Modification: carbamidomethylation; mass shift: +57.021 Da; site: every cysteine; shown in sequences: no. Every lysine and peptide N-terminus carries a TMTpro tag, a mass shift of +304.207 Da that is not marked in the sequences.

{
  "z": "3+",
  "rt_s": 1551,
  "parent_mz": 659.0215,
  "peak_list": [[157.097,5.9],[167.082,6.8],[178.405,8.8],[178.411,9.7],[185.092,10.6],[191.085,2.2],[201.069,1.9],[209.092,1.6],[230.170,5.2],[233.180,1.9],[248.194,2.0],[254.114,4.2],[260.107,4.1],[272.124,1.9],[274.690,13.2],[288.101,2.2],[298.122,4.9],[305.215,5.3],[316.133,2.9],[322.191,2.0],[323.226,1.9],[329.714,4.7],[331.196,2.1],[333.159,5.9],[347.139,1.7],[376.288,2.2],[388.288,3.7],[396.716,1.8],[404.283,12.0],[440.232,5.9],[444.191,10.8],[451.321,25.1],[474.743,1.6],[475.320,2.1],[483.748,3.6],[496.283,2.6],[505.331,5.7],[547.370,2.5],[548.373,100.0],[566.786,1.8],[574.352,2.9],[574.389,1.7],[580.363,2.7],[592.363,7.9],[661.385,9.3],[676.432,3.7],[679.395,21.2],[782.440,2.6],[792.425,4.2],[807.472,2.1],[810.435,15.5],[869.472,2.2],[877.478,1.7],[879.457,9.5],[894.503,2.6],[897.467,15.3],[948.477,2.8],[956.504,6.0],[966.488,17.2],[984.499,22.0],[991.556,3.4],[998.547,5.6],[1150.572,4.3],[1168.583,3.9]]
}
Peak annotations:
ion	m/z
y2	548.373
y1	451.321
b7	984.499
b4	679.395
b7-H2O	966.488
b5	810.435
b6	897.467
y2²⁺	274.690
b1	404.283
int PSMQ	444.191
int SP	185.092
b6-H2O	879.457
b4-H2O	661.385
b3	592.363
int SP-H2O	167.082
a7	956.504
int SP-CO	157.097
b2	505.331
intact tag	305.215
int PSM-H2O	298.122
b9-H2O	1150.572
int SSP-H2O	254.114
b5-H2O	792.425
int MQ	260.107
b9	1168.583
y3	676.432
y6	991.556
b3-H2O	574.352
int PSM	316.133
y6²⁺	496.283
a5	782.440
y5	894.503
a6	869.472
a1	376.288
y4	807.472
int SSP	272.124
y5-NH3	877.478
int SMQ	347.139
Putative peptide: VTSSMSSPSMQPK 0.99
Calculated mass: 1974.0411 Da | Mass error: +0.8 ppm | Share of listed intensity explained: 81% | Bonds covered: 12 of 12 | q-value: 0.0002 | Species: Homo sapiens | Observed mass: 1974.043 Da | Stretches of unproven order: none

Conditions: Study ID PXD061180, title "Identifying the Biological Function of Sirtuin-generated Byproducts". In terms of species, the sample is from Homo sapiens. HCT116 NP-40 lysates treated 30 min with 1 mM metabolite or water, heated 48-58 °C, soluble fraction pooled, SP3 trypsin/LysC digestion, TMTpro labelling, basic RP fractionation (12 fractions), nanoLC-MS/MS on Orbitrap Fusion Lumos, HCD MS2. Proteolysis: trypsin. These are HCD spectra acquired on Orbitrap Fusion Lumos.